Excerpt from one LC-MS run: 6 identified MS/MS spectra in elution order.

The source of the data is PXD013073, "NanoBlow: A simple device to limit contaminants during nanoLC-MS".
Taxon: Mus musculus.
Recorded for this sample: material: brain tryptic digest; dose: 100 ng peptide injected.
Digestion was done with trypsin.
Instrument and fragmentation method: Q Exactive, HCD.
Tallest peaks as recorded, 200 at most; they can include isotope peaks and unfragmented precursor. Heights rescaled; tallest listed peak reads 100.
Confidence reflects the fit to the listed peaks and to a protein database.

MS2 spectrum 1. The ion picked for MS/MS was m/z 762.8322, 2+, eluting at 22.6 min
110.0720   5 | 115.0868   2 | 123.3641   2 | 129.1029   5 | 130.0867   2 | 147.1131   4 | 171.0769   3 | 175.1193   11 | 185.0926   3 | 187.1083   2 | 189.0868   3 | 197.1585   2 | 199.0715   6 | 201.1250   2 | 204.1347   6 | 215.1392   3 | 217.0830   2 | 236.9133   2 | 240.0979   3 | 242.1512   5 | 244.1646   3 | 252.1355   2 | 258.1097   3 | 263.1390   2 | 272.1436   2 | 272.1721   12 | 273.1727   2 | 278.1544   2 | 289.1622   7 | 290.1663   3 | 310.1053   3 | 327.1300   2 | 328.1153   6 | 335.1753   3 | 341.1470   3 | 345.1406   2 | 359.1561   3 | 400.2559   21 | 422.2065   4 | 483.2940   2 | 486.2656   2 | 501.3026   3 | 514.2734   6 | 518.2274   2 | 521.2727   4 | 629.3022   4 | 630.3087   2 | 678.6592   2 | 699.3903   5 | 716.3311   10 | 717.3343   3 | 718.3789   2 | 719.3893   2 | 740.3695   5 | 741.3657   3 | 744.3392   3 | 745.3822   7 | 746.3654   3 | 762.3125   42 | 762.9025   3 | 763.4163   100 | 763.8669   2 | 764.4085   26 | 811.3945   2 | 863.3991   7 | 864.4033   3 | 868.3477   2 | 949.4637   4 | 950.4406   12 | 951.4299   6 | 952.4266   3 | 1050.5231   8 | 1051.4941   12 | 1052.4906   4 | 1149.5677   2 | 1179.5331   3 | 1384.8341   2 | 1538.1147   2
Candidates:
  ESEQTSFSDQNPR, probability 0.99
Error: +0.7 ppm
Explained intensity: 25%
Labelled peaks: y1 175.1193; y2 272.1721; y4 514.2734; y5 629.3022; y6 716.3311; y7 863.3991; y8 950.4406; y9 1051.4941; y10 1179.5331; b2 217.0830; b2-H2O 199.0715; b3-H2O 328.1153; a2 189.0868; internal SEQ-H2O 327.1300; internal EQT-H2O 341.1470; internal SEQ 345.1406; internal EQT 359.1561; y2 13C 273.1727; y5 13C 630.3087; y6 13C 717.3343; y7 13C 864.4033; y9 13C 1052.4906

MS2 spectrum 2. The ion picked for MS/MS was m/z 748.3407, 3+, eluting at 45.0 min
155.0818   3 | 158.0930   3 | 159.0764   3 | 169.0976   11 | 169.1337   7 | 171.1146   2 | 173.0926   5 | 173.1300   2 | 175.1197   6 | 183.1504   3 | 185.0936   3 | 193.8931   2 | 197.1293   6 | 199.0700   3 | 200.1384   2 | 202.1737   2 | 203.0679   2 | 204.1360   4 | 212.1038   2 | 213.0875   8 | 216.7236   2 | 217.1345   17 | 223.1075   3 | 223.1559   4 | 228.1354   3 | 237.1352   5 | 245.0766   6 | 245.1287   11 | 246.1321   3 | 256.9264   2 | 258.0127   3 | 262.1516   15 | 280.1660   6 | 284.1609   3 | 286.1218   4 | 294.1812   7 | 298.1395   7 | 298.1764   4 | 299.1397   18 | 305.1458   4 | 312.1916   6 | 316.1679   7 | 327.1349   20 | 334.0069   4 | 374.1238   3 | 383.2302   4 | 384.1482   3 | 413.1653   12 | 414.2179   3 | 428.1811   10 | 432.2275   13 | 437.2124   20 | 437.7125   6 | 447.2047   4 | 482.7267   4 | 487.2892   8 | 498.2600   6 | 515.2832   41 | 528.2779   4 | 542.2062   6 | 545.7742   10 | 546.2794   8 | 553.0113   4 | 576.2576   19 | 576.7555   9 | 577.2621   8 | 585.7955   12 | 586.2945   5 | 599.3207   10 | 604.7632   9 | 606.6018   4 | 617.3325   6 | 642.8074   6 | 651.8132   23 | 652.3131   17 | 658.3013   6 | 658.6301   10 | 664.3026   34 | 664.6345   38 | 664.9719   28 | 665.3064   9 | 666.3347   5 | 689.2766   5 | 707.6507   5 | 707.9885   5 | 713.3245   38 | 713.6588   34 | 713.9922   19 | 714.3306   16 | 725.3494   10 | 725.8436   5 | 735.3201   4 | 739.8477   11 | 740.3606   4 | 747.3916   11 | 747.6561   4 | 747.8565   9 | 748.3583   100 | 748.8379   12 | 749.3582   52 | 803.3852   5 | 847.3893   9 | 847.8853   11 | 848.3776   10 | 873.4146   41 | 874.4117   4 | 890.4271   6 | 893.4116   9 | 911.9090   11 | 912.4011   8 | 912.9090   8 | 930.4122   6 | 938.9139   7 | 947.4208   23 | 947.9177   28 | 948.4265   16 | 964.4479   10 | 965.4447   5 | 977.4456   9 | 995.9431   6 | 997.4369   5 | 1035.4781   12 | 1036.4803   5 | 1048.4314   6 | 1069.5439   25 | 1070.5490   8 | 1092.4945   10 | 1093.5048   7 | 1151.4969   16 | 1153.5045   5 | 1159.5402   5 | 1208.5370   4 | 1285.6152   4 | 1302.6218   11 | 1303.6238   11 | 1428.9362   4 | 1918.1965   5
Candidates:
  SAHGPLGDSAAAGPGGDTEYPMGK, probability 0.90
Error: +1.9 ppm
Explained intensity: 12%
Labelled peaks: y2 204.1360; y4 432.2275; y9 997.4369; y11 1151.4969; y11++ 576.2576; y12 1208.5370; y12++ 604.7632; b2 159.0764; b10 893.4116; b10++ 447.2047; b11 964.4479; b11++ 482.7267; b12 1035.4781; b13 1092.4945; b16 1303.6238; y4-H2O 414.2179; b16-H2O 1285.6152; y11++ 13C 576.7555; y11++ 13C2 577.2621; b11 13C 965.4447; b12 13C 1036.4803; b13 13C 1093.5048

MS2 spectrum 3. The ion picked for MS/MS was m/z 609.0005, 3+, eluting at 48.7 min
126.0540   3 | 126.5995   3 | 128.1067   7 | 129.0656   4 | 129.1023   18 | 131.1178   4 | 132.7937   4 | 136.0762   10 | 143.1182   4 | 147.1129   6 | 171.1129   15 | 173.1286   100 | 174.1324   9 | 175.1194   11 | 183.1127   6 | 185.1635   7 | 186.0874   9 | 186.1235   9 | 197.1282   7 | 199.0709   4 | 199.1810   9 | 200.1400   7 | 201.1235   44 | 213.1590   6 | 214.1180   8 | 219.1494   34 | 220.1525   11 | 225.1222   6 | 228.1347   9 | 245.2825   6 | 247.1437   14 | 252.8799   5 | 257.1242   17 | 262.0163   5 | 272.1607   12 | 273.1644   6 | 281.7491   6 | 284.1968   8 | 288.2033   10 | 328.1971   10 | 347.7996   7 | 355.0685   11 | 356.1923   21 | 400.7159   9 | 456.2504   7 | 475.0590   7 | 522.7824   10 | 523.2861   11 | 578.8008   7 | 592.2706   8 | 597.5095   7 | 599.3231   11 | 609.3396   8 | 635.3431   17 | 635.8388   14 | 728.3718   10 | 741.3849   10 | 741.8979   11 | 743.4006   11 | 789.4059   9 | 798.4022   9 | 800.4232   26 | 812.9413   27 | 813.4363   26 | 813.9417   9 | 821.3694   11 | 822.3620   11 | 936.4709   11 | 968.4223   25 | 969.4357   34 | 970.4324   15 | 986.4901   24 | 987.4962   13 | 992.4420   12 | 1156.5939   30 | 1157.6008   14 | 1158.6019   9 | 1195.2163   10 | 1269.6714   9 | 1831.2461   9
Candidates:
  TVAANVIGIGEPSRPSEK, probability 0.90
Error: +3.0 ppm
Explained intensity: 49%
Labelled peaks: y1 147.1129; y7 800.4232; y7++ 400.7159; y9 986.4901; y11 1156.5939; y11++ 578.8008; y12 1269.6714; y12++ 635.3431; y14++ 741.8979; y16++ 812.9413; b2 201.1235; b3 272.1607; y1-H2O 129.1023; b2-H2O 183.1127; a2 173.1286; internal GIG 228.1347; internal AAN 257.1242; internal IGI 284.1968; internal VAAN 356.1923; a2 13C 174.1324; y12++ 13C 635.8388; y16++ 13C 813.4363; y16++ 13C2 813.9417; y9 13C 987.4962; y11 13C 1157.6008; y11 13C2 1158.6019

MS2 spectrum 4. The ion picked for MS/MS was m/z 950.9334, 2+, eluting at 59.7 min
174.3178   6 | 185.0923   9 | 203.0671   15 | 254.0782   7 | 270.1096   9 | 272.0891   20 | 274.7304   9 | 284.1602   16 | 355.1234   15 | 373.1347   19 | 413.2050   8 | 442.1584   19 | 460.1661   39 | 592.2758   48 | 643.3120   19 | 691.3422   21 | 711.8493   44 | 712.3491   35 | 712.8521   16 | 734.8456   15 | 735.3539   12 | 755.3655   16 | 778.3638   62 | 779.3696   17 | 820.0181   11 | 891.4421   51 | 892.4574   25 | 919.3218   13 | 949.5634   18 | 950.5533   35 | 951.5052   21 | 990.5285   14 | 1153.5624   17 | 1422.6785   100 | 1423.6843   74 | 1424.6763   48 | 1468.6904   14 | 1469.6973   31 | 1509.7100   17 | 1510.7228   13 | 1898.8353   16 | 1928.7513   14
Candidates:
  DSSTSPGDYVLSVSENSR at M+1, probability 0.90
Explained intensity: 69%
Labelled peaks: y5 592.2758; y6 691.3422; y7 778.3638; y8 891.4421; y9 990.5285; y10 1153.5624; y13 1422.6785; y13++ 711.8493; y14 1509.7100; y14++ 755.3655; b2 203.0671; b3-H2O 272.0891; b4-H2O 373.1347; b5-H2O 460.1661; internal SP 185.0923; internal PGD 270.1096; y13++ 13C 712.3491; y13++ 13C2 712.8521; y7 13C 779.3696; y13 13C 1423.6843; y13 13C2 1424.6763; y14 13C 1510.7228

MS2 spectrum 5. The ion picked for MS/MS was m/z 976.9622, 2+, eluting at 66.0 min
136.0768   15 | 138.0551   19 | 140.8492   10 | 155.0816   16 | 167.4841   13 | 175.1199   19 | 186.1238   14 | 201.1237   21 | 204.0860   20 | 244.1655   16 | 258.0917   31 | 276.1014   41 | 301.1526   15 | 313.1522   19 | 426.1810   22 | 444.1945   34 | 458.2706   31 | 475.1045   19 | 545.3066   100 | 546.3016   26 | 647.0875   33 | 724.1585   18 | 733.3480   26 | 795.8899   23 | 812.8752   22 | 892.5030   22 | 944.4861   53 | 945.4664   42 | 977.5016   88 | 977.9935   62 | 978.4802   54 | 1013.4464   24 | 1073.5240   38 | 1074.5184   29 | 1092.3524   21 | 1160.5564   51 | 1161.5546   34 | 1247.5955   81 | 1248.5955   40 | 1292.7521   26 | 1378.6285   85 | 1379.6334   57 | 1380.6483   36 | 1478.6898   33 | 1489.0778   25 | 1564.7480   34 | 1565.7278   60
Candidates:
  GSMISVMSSEGNIDSPVSR, probability 0.99
Error: +6.1 ppm
Explained intensity: 48%
Labelled peaks: y1 175.1199; y4 458.2706; y5 545.3066; y9 944.4861; y10 1073.5240; y11 1160.5564; y12 1247.5955; y13 1378.6285; y15 1564.7480; b3 276.1014; b3-H2O 258.0917; internal IS 201.1237; y10 13C 1074.5184; y11 13C 1161.5546; y12 13C 1248.5955; y13 13C 1379.6334; y13 13C2 1380.6483

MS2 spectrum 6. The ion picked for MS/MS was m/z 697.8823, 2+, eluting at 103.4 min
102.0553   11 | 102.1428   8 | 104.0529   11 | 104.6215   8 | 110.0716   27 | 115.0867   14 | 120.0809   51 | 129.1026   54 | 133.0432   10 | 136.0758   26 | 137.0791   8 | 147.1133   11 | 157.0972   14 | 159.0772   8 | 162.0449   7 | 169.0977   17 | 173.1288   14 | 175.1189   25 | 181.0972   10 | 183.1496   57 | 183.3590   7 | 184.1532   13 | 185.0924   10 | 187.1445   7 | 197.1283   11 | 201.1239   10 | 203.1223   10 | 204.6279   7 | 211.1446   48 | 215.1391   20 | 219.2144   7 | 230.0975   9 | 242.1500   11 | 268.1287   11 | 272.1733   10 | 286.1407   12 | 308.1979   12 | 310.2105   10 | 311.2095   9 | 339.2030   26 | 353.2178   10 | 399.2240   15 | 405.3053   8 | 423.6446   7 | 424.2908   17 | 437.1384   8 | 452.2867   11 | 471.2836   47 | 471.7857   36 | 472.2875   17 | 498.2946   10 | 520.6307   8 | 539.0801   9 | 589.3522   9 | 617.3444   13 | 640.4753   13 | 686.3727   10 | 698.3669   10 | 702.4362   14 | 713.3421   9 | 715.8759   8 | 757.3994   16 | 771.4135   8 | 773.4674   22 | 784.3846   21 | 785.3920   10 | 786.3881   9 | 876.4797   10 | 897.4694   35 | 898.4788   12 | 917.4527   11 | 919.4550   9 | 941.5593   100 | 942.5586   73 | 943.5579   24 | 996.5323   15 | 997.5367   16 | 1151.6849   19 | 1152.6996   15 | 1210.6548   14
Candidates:
  SPTLVIAYLMMR, probability 0.99
Error: +2.8 ppm
Explained intensity: 20%
Labelled peaks: y1 175.1189; y5 713.3421; y6 784.3846; y7 897.4694; y8 996.5323; y10 1210.6548; b2 185.0924; b3 286.1407; b4 399.2240; b5 498.2946; b3-H2O 268.1287; a2 157.0972; imm(M) 104.0529; imm(Y) 136.0758; y6 13C 785.3920; y6 13C2 786.3881; y7 13C 898.4788; y8 13C 997.5367